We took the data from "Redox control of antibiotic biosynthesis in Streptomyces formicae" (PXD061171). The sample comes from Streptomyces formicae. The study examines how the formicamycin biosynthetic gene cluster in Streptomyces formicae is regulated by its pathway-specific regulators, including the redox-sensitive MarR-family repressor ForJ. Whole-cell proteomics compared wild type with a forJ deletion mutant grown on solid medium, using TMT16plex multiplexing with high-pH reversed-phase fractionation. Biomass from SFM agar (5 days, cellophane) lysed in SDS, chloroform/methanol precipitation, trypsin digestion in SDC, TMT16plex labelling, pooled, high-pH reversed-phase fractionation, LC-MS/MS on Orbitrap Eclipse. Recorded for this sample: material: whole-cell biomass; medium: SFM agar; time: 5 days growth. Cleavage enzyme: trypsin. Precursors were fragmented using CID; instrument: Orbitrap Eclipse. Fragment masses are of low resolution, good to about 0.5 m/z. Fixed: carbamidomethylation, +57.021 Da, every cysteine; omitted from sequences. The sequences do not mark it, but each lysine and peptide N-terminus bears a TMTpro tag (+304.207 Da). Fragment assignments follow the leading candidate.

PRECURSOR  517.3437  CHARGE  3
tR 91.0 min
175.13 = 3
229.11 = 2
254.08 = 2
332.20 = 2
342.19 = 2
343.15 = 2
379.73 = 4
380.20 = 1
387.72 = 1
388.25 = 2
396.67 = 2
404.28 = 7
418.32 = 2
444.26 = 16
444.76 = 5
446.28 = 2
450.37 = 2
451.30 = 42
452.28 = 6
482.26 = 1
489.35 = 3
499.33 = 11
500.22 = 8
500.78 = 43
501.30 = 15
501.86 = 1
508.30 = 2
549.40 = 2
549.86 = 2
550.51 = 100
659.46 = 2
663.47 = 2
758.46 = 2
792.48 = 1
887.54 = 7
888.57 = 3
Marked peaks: 451.30 [y1 +K] | 663.47 [y3 +LV] | 792.48 [y4 +E] | 396.67 [y4²⁺] | 659.46 [b3 +QLL] | 758.46 [b4 +V] | 379.73 [b4²⁺] | 887.54 [b5 +E] | 444.26 [b5²⁺] | 500.78 [b6²⁺ +L] | 550.51 [b7²⁺ or y2] | 452.28 [y1+i] | 888.57 [b5+i]
Proposed peptides:
1) QLLVELVK (0.99)
Modifications: only the fixed ones
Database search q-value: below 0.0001
Measured neutral mass: 1549.009 Da